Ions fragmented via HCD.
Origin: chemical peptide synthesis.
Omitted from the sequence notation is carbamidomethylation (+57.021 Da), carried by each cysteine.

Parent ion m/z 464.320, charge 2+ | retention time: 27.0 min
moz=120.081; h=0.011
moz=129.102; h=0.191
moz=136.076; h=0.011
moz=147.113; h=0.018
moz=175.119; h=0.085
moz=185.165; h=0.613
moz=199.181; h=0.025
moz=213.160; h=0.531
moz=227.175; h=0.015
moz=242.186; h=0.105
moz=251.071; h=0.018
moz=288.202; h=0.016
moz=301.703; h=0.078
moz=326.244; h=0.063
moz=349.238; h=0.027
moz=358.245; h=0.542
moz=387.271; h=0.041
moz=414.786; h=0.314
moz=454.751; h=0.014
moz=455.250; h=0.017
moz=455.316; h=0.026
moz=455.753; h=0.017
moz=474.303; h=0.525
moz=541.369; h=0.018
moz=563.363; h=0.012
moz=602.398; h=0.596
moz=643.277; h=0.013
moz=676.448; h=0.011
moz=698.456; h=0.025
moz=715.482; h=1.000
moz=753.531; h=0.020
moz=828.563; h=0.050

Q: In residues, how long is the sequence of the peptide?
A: Peptide length = 8 residues.

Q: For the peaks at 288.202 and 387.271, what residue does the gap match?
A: A residue mass of 99.068, that of valine (V), matches the observed gap of 99.069.

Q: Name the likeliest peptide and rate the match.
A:
* VIIKSVIR | 99%

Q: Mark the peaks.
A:
175.119	y1
288.202	y2
387.271	y3
474.303	y4
602.398	y5
301.703	y5 2+
715.482	y6
358.245	y6 2+
828.563	y7
414.786	y7 2+
213.160	b2
326.244	b3
541.369	b5
698.456	y6-NH3
349.238	y6-H2O 2+
185.165	a2
455.316	prec-H2O 2+
199.181	internal-II-CO
227.175	internal-II
242.186	internal-IK